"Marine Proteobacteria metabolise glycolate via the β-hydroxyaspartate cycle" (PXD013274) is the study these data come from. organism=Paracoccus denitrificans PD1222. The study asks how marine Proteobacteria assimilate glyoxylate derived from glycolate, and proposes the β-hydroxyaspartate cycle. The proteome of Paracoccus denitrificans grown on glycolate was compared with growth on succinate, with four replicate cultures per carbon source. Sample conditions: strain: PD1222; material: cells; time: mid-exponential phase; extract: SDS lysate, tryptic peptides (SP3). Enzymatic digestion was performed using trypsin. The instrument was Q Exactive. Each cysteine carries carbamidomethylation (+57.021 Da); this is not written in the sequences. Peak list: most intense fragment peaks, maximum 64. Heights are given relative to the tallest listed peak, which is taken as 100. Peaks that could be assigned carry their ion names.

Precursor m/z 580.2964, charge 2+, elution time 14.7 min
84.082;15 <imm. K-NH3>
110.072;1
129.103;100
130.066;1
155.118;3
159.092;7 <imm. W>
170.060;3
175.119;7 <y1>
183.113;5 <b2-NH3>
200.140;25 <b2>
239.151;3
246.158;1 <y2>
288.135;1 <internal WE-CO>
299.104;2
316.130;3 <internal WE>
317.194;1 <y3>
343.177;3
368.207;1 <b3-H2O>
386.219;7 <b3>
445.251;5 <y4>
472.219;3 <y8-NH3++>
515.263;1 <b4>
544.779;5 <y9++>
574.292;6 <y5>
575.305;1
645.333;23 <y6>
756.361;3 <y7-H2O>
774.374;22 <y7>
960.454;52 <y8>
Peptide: AKWEAEQAAR (prob. 0.99)
Molecular formula: C50H78N16O16 | Calculated monoisotopic mass: 1158.5782 Da | Precursor mass error: +0.1 ppm | Explained intensity: 62% | Backbone bonds with an ion: 9 of 9 | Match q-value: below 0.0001 | Source protein: Helicase domain protein (Pden_1828, A1B331) | Protein positions: 824-833 | Species: Paracoccus denitrificans | Neutral mass: 1158.578 Da | Stretches of unproven order: none